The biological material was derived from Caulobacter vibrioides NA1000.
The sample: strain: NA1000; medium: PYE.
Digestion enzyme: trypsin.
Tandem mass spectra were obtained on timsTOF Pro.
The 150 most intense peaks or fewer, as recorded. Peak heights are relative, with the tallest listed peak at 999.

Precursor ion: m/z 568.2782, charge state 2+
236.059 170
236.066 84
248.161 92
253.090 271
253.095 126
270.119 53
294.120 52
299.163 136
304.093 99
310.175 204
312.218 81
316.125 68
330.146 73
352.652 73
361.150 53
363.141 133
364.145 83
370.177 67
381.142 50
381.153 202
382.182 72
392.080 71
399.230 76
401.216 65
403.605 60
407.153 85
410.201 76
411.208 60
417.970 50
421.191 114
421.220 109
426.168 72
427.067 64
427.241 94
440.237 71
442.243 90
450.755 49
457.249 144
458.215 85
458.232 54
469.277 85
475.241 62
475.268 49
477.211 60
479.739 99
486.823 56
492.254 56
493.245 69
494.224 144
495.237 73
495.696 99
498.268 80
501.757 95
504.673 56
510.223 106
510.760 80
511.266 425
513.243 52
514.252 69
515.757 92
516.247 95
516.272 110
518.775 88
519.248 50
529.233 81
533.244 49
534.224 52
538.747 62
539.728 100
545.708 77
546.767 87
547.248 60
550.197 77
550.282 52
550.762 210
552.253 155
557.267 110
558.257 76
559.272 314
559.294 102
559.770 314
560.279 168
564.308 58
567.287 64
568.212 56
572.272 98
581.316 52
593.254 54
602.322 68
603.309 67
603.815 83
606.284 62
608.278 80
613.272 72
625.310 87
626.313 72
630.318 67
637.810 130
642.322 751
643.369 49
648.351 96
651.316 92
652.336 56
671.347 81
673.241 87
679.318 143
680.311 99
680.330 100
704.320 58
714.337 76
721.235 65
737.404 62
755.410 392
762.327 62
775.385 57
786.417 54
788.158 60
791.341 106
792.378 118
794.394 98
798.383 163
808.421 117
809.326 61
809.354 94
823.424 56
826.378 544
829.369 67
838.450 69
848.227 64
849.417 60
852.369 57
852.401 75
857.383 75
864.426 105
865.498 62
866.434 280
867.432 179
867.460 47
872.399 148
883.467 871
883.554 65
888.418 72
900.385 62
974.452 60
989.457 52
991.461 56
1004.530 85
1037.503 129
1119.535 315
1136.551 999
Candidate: DHQIGQFYK
Estimated probability: 0.99
Next best: none in contention
PTMs: none
Monoisotopic mass: 1134.5458 Da
Error: -3.5 ppm
Cleavages seen: 7 of 8
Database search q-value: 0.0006
From protein: WecG/TagA-family glycosyltransferase HfsJ (hfsJ, A0A0H3C3R6)
Order taken from the database: G5-Q6
Explained peaks:
* 253.095 = b2
* 310.175 = y2
* 363.141 = b3-H2O
* 381.153 = b3
* 442.243 = y7^2+
* 457.249 = y3
* 477.211 = b4-NH3
* 495.237 = b8^2+
* 510.760 = y8^2+
* 533.244 = b5-H2O
* 534.224 = b5-NH3
* 559.272 = prec-H2O^2+
* 559.770 = prec-NH3^2+
* 625.310 = y5-NH3
* 626.313 = y5-NH3 isotope
* 642.322 = y5
* 679.318 = b6
* 755.410 = y6
* 809.354 = b7-NH3
* 826.378 = b7
* 866.434 = y7-NH3
* 867.432 = y7-NH3 isotope
* 883.467 = y7
* 989.457 = b8